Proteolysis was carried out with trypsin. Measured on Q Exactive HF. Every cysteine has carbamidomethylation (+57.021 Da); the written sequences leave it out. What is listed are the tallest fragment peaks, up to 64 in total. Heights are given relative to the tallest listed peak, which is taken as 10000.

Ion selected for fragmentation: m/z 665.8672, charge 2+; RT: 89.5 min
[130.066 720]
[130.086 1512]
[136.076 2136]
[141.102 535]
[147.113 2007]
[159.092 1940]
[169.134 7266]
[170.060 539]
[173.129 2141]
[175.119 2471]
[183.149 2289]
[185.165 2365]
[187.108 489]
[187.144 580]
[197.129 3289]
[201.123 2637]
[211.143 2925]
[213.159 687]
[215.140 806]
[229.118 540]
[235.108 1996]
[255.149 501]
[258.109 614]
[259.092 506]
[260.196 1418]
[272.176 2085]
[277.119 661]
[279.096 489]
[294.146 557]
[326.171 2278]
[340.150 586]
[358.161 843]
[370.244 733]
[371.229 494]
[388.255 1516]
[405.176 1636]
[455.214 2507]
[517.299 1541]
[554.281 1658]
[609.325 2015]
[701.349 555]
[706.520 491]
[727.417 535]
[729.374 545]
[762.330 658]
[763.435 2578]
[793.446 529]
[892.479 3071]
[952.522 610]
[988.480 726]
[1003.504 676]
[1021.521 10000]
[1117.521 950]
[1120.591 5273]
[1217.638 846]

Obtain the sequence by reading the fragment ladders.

The neutral mass is 1329.720 Da for the 2+ precursor at m/z 665.8672.

Start at 19.018 (water plus a proton) and follow the y series from the C-terminus:
y1 147.113: +128.095 = K
y2 260.196: +113.083 = L/I
y3 388.255: +128.059 = Q
y4 517.299: +129.044 = E
y6 763.435: +246.136 = a mass that would fit F + V
y7 892.479: +129.044 = E
y8 1021.521: +129.042 = E
y9 1120.591: +99.070 = V
y10 1217.638: +97.047 = P
MH+ exceeds the last y ion by 113.09, corresponding to L/I

So far the sequence reads LPVEE<gap 246.136>EQLK, with masses in place of the unread parts. I and L are not distinguished.

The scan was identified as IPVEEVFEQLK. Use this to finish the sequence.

- VF: calculated 246.137, observed 246.136
Its calculated mass is 1329.718 Da, and the precursor gives 1329.720.

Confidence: very high
What each peak is:
y1	147.113
y2	260.196
y3	388.255
y4	517.299
y6	763.435
y7	892.479
y8	1021.521
y9	1120.591
y10	1217.638
y10^2	609.325
b2	211.143
y1-NH3	130.086
y3-H2O	370.244
y3-NH3	371.229
y8-H2O	1003.504
a2	183.149
internal-PV-CO	169.134
internal-PV	197.129
internal-VE-CO	201.123
internal-VE	229.118
internal-EQ	258.109
internal-EE	259.092
internal-FE	277.119
internal-PVE	326.171
internal-VEE-H2O	340.150
internal-VEE	358.161
internal-FEQ	405.176
internal-PVEE	455.214
internal-PVEEV	554.281
internal-PVEEVF	701.349